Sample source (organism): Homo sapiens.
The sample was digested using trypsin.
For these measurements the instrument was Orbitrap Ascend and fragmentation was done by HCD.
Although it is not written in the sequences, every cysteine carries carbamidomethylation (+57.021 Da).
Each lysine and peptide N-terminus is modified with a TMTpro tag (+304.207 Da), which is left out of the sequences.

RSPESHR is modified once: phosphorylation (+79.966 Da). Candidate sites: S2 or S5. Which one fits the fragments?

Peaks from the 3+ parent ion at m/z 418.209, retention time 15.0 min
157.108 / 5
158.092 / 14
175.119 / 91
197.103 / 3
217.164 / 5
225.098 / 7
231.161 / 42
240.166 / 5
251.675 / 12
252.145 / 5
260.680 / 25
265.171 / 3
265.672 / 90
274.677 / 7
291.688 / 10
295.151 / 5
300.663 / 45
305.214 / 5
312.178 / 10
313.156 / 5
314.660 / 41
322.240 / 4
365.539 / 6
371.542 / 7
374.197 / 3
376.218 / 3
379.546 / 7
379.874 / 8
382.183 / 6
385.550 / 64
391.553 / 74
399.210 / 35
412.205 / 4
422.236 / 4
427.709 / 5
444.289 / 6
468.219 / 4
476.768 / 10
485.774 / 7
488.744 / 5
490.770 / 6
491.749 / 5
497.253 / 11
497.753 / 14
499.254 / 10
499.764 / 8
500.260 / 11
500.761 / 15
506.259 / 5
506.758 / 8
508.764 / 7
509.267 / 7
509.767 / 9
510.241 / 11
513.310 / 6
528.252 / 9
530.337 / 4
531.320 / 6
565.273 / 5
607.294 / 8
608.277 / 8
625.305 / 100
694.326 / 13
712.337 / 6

The peptide is RS[Phospho]PESHR, with the modification on S2. Compatible with b2++ at 314.660, y3 at 399.210 and y5 at 625.305: S2. Not compatible: S5.

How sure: 0.99
Ion assignments: 625.305: y5; 175.119: y1; 265.672: b2-H3PO4++; 385.550: p-H3PO4+++; 231.161: b1++; 314.660: b2++; 399.210: y3; 158.092: y1-NH3; 694.326: y6-H3PO4; 510.241: y4-H2O; 312.178: y2; 528.252: y4; 608.277: y5-NH3; 607.294: y5-H2O; 225.098: int SH; 382.183: y3-NH3; 490.770: b6-H3PO4++; 157.108: y1-H2O; 305.214: intact tag; 427.709: b4++; 295.151: y2-NH3; 313.156: y5++; 412.205: p-H2O+++; 422.236: b5-H3PO4++; 530.337: b2-H3PO4; 197.103: int SH-CO